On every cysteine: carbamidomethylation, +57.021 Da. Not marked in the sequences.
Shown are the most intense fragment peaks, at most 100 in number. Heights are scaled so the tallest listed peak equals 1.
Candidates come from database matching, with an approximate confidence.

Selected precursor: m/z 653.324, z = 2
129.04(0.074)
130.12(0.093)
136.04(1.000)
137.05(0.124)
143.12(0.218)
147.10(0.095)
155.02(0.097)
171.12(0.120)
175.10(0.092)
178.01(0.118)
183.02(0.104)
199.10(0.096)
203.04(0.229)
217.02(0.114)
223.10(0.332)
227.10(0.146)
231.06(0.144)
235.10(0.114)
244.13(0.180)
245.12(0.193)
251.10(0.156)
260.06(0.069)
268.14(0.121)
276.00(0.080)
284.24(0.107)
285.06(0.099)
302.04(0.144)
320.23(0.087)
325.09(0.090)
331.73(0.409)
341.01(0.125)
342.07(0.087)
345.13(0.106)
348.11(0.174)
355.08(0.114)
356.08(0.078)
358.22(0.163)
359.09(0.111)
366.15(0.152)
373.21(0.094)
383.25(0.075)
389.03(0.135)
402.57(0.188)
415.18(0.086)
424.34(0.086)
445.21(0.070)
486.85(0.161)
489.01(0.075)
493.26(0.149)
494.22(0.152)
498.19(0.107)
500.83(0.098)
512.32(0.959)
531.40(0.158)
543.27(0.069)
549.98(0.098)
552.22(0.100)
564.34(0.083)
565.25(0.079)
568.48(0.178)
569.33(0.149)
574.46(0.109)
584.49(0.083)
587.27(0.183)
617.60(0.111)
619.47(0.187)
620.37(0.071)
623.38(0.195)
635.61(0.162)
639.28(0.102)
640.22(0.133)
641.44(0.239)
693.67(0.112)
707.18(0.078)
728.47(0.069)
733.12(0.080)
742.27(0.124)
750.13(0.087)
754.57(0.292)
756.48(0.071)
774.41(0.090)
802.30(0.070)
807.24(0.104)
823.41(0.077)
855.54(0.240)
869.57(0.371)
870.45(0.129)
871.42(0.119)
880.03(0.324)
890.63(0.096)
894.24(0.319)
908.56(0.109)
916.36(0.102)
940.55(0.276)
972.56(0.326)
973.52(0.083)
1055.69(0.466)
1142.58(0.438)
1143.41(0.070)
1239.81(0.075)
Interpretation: YSDADIEPFLK[Label:13C(6)15N(2)]
Match confidence: confident, 99%
Mods: a heavy SILAC label on K11
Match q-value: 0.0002
From protein: Cytoskeleton-associated protein 5 (CKAP5, Q14008)
Stretches of unproven order: none
Peak annotations:
ion	m/z
y1+	155.02
y2+	268.14
y3+	415.18
y4+	512.32
y5+	641.44
y6+	754.57
y7+	869.57
y8+	940.55
y9+	1055.69
y10+	1142.58
b2+	251.10
b3+	366.15
b5+	552.22
y5-H2O+	623.38
b3-H2O+	348.11
a2+	223.10
y7+ isotope	870.45
y10+ isotope	1143.41

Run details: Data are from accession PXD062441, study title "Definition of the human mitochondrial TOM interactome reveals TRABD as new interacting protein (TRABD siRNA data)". The origin of the sample is Homo sapiens. Recorded for this sample: strain: HEK293 Flp-In T-REx; material: whole cell lysate; medium: SILAC DMEM high glucose with 10% dialyzed FBS; time: 72 h after siRNA transfection; silac mix: TRABD siRNA versus non-targeting siRNA. The protease here was trypsin. Instrument: Orbitrap Ascend; fragmentation: HCD. The fragment scans are low resolution (about ±0.5 m/z).